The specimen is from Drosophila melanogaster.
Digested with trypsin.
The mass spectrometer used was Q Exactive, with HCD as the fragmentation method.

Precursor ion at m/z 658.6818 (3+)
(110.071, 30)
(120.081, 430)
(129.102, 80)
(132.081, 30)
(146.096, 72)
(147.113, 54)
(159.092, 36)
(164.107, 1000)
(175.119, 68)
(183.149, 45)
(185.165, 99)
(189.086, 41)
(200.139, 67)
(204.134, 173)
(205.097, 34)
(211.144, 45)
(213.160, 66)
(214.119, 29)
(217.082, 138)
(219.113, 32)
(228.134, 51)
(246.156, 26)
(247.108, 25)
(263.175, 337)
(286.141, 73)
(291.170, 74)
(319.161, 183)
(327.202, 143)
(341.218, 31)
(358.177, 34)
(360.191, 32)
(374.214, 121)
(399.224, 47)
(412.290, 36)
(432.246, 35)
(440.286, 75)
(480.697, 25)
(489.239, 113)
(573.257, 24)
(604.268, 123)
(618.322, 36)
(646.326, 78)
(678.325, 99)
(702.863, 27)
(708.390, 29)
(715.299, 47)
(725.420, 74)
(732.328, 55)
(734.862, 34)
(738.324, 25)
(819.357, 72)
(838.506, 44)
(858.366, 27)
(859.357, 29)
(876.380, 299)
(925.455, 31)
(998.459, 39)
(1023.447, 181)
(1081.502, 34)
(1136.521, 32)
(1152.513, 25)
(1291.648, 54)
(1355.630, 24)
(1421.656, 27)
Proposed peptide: IVNILGDLLFGSQDDQAR, probability 99%
PTMs: none
Formula: C86H140N24O29
Calculated monoisotopic mass: 1973.0218 Da
Mass error: +0.9 ppm
Explained intensity: 42%
Bonds covered: 15 of 17
Precursor neutral mass: 1973.024 Da
Residues whose order the peaks leave open: I1-V2, G6-D7
Peak assignments:
ion	m/z
immonium F	120.08
y8	876.38
y9	1023.45
b3	327.20
y5	604.27
y3	374.21
y4	489.24
a2	185.17
b4	440.29
b7	725.42
int. LGD	286.14
y7	819.36
y1	175.12
b2	213.16
y6	732.33
int. ILGD	399.22
y6-NH3	715.30
b8	838.51
a4	412.29
y10	1136.52
int. NIL	341.22
b7-NH3	708.39
y8-NH3	859.36
y13	1421.66
y8-H2O	858.37
y2	246.16